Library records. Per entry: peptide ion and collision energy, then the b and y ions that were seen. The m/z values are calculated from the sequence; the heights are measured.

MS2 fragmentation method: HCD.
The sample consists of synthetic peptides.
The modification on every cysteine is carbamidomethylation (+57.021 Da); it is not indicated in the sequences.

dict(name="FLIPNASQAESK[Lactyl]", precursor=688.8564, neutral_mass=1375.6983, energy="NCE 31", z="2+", mz=np.array([261.1598,374.2438,435.2086,453.7118,471.2966,502.2382,506.2457,558.7802,585.3395,634.3043,721.3363,792.3734,906.4163,1003.4691,1116.5531]), intensity=np.array([999,39,17,9,5,488,74,83,1,30,78,143,124,847,51]), assignment=["b2","b3","y3","y8++","b4","y9++","y4","y10++","b5","y5","y6","y7","y8","y9","y10"])

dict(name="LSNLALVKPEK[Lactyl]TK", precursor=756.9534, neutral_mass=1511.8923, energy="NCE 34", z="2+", mz=np.array([147.1128,201.1234,248.1605,315.1663,401.7371,428.2504,448.2766,451.2713,499.2875,507.8133,543.3319,577.3192,599.8739,612.3715,656.8954,674.3719,700.4114,711.4399,802.4669,901.5353,1014.6194,1085.6565,1198.7406,1312.7834]), intensity=np.array([128,70,100,465,16,120,114,16,204,28,99,55,56,83,62,999,125,34,476,439,476,566,97,46]), assignment=["y1","b2","y2","b3","y6++","b4","y3","y7++","b5","y8++","y9++","y4","y10++","b6","y11++","y5","y12++","b7","y6","y7","y8","y9","y10","y11"])

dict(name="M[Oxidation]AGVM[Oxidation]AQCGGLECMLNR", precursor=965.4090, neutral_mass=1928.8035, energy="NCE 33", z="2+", mz=np.array([175.1190,219.0798,276.1013,289.1619,375.1697,402.2459,522.2051,533.2864,992.4652,1049.4867]), intensity=np.array([869,999,450,420,481,276,192,212,154,462]), assignment=["y1","b2","b3","y2","b4","y3","b5","y4","y8","y9"])

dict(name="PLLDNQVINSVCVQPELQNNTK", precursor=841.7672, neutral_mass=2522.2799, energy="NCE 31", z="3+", mz=np.array([147.1128,211.1441,248.1605,362.2034,439.2551,472.2458,476.2463,536.2751,553.2980,585.8093,604.3049,665.8246,681.3566,715.3588,717.3890,780.4250,846.4316,872.4384,893.5091,943.4843,1007.5520,1071.5430,1094.5841,1100.5367,1170.6113,1193.6525,1330.6420,1452.7516,1516.7424]), intensity=np.array([497,302,15,138,121,614,195,94,245,9,226,15,81,179,290,465,110,35,252,999,45,154,91,51,107,81,71,12,12]), assignment=["y1","b2","y2","y3","b4","y8++","y4","y9++","b5","y10++","y5","y11++","b6","y12++","y6","b7","y7","y15++","b8","y8","b9","y9","b10","y19++","y10","b11","y11","b13","y13"])

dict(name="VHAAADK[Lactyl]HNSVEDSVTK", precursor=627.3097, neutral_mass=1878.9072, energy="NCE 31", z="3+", mz=np.array([147.1128,237.1346,248.1605,283.1401,308.1717,347.2289,379.2088,383.1981,434.2609,450.2459,451.7276,508.7491,552.2651,558.2700,565.2729,658.3281,666.3206,678.3304,715.8416,751.3601,765.3890,767.3500,777.3989,786.8787,822.3972,864.4309,867.4081,978.4738,1315.6488]), intensity=np.array([999,890,284,62,266,6,114,19,119,25,91,92,32,106,23,405,53,97,33,79,150,83,41,200,799,125,9,192,16]), assignment=["y1","b2","y2","b6++","b3","y3","b4","b7++","y4","b5","b8++","b9++","b10++","y10++","b6","y11++","b12++","y6","y12++","y13++","b7","b14++","y7","y14++","y15++","y8","b16++","y9","y11"])

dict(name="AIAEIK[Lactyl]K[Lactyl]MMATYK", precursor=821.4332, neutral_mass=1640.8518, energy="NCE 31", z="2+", mz=np.array([147.1128,185.1284,256.1656,310.1761,385.2082,411.2238,482.2609,498.2922,572.7906,613.3014,629.3327,698.4083,729.3726,744.3419,785.9146,898.5244,944.4580,1029.5649,1144.5741,1231.6425,1257.6582,1386.7007,1457.7378,1570.8219]), intensity=np.array([484,999,679,286,573,306,384,182,144,235,153,77,16,462,27,42,687,57,448,4,295,23,189,11]), assignment=["y1","b2","b3","y2","b4","y3","y4","b5","y8++","y5","y9++","b6","y11++","y6","y12++","b7","y7","b8","y8","b10","y9","y10","y11","y12"])

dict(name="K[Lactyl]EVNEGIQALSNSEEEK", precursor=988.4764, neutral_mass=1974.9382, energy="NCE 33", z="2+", mz=np.array([147.1128,330.1660,429.2344,735.3156,822.3476,935.4316,970.4840,1006.4688,1134.5273,1304.6328,1433.6754,1547.7184]), intensity=np.array([310,911,706,291,999,379,258,671,369,490,271,328]), assignment=["y1","b2","b3","y6","y7","y8","b8","y9","y10","y12","y13","y14"])

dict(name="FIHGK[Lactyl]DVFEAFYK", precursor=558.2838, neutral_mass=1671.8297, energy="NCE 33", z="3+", mz=np.array([147.1128,229.1259,261.1598,310.1761,328.1818,385.6952,398.2187,402.7000,435.2294,455.2401,457.2445,528.2817,655.3562,657.3243,706.8459,770.3832,804.3926,869.4516,903.4611,1016.5200,1216.5997]), intensity=np.array([372,30,77,879,53,394,316,30,45,71,249,483,201,619,21,999,627,423,30,63,28]), assignment=["y1","y3++","b2","y2","b5++","b6++","b3","y6++","b7++","b4","y3","y4","b5","y5","y11++","b6","y6","b7","y7","b8","b10"])

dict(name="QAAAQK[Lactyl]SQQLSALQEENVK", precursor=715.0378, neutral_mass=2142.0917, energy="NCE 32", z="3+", mz=np.array([147.1128,200.1030,246.1812,271.1401,335.6796,342.1772,373.6876,379.1956,430.2296,443.2249,465.7482,470.2358,489.2667,607.3122,618.3093,746.3679,859.4520,885.4424,930.4891,949.4661,1013.5010,1017.5211,1126.5851,1258.6637]), intensity=np.array([999,281,320,84,40,413,71,17,337,118,28,240,182,269,347,170,212,215,165,14,18,561,11,19]), assignment=["y1","b2","y2","b3","b6++","b4","y6++","b7++","y7++","b8++","y8++","b5","y4","b11++","y5","y6","y7","b8","y8","b17++","b9","y9","b10","y11"])